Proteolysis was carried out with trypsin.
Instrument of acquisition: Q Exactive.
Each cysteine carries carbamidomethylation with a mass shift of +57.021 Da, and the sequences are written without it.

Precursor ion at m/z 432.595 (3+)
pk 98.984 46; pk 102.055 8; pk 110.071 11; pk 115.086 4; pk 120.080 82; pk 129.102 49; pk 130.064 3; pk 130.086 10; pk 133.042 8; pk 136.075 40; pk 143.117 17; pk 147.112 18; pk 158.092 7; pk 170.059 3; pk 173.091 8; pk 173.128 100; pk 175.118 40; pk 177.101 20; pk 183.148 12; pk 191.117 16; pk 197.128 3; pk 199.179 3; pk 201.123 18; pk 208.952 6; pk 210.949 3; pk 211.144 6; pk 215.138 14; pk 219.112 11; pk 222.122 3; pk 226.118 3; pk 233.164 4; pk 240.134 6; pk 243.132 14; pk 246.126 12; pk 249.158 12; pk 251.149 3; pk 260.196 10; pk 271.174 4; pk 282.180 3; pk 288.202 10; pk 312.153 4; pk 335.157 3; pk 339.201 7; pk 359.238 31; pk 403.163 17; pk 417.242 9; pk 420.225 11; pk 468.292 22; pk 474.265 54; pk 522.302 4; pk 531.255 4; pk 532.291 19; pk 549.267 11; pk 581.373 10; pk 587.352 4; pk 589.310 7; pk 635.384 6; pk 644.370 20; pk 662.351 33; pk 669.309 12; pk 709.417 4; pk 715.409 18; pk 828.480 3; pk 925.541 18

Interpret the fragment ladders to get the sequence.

The 3+ precursor at m/z 432.595 corresponds to a neutral mass of 1294.763 Da.

The y series is read from the C-terminus and starts from water plus a proton (19.018):
y1 175.118: +156.100 = R
y2 288.202: +113.084 = L/I
y3 359.238: +71.036 = A
y4 474.265: +115.027 = D
y5 587.352: +113.087 = L/I
y6 644.370: +57.018 = G
y7 715.409: +71.039 = A
y8 828.480: +113.071 = L/I
y9 925.541: +97.061 = P
The last y ion falls 370.23 short of MH+, which corresponds to a gap (residues unknown)

b ladder, read from the N-terminal end, beginning with a proton (1.007):
b2 243.132: +242.125 = tentatively E + L/I, or K + N, order unknown
b? 709.417: +466.285 = a gap (residues unknown)

Between the cleavages of b 243.132 and y 925.541, by the precursor mass: 128.10 = K

These steps get as far as [242.125 Da]KPLAGLDALR, leaving the gaps open. L is written for L/I.

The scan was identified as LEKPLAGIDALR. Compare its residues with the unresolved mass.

242.125 Da is LE, whose residues add up to 242.127.
Whole peptide: calculated 1294.761 Da, measured 1294.763.

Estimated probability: 99%
Interpreted peaks: [(175.118, "y1"), (288.202, "y2"), (359.238, "y3"), (474.265, "y4"), (587.352, "y5"), (644.370, "y6"), (715.409, "y7"), (828.480, "y8"), (925.541, "y9"), (243.132, "b2"), (709.417, "b7"), (158.092, "y1-NH3"), (271.174, "y2-NH3"), (282.180, "b5-H2O(2+)"), (215.138, "a2"), (339.201, "internal PLAG"), (102.055, "imm E")]